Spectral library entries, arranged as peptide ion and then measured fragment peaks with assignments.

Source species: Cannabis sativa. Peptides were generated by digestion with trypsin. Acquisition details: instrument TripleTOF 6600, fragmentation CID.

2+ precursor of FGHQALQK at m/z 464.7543
  110.072 (4) "immonium H"
  120.081 (2) "immonium F"
  127.088 (1)
  129.101 (6) "y1-H2O"
  130.085 (3) "y1-NH3"
  147.112 (6) "y1"
  194.862 (3)
  195.081 (1)
  242.152 (2)
  257.157 (1)
  258.143 (2) "y2-NH3"
  272.171 (1)
  288.851 (52)
  306.855 (2)
  329.878 (10)
  342.152 (5) "b3"
  362.707 (9) "y6++"
  381.665 (1)
  382.837 (100)
  391.224 (3) "y7++"
  400.837 (2)
  405.785 (1)
  423.865 (14)
  432.679 (1)
  441.677 (1)
  450.240 (1)
  456.236 (1) "precursor-NH3++"
  459.299 (3) "y4"
  470.215 (1) "b4"
  524.218 (1) "b5-NH3"
  541.253 (6) "b5"
  570.327 (1) "y5-NH3"
  577.212 (1)
  578.320 (1)
  587.354 (3) "y5"
  587.378 (2)
  629.348 (1)
  654.336 (8) "b6"
  781.430 (1) "y7"
  782.399 (3) "b7"
Probability correct: 0.99

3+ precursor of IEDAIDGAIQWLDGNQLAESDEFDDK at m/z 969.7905
  101.071 (15) "immonium Q"
  102.055 (7) "immonium E"
  110.070 (7)
  114.090 (7)
  120.080 (39) "immonium F"
  127.083 (12)
  129.101 (29) "y1-H2O"
  130.063 (15)
  130.088 (10) "y1-NH3"
  132.078 (7)
  136.077 (19)
  138.056 (10)
  147.112 (22) "y1"
  157.130 (10)
  159.094 (49) "immonium W"
  175.120 (12)
  186.120 (7)
  197.125 (15)
  201.086 (7)
  202.084 (7)
  211.137 (7)
  212.098 (7)
  213.159 (7)
  215.135 (15)
  216.095 (7)
  226.077 (7)
  227.118 (7)
  229.123 (15)
  242.153 (17)
  243.136 (27) "b2"
  245.076 (12)
  261.113 (7)
  262.137 (7) "y2"
  262.146 (15)
  270.179 (7)
  272.167 (19)
  277.111 (7)
  286.128 (7)
  298.138 (10)
  300.151 (19)
  311.169 (7)
  312.152 (10)
  315.132 (7)
  316.113 (7) "int(EDA)"
  321.155 (7)
  335.149 (7)
  342.131 (7)
  353.213 (7)
  357.180 (12)
  358.161 (29) "b3"
  359.173 (12)
  371.202 (7)
  373.105 (7)
  377.168 (22) "y3"
  383.179 (7)
  391.227 (7)
  401.218 (7)
  402.129 (7)
  415.197 (15) "int(WLD)"
  428.219 (15)
  429.189 (27)
  443.130 (12)
  446.323 (17)
  453.230 (12)
  468.211 (10)
  474.250 (12)
  504.195 (10)
  507.171 (12) "int(DEFD)"
  511.224 (10)
  524.237 (12) "y4"
  526.235 (12)
  528.230 (12)
  613.394 (12)
  640.291 (10)
  653.245 (10)
  653.275 (10) "y5"
  654.261 (15)
  656.341 (12)
  657.304 (10) "b6"
  672.275 (22)
  672.296 (10)
  714.316 (10)
  714.339 (10) "b7"
  750.355 (10)
  768.321 (17)
  785.349 (17)
  785.387 (10)
  825.359 (12)
  855.335 (36) "y7"
  898.453 (12) "b9"
  909.309 (12)
  913.436 (10)
  984.328 (10)
  984.383 (27) "y8"
  1055.411 (100) "y9"
  1056.459 (10)
  1108.395 (10)
  1168.486 (10) "y10"
  1168.521 (27)
  1467.617 (22) "y13"
Probability correct: 0.90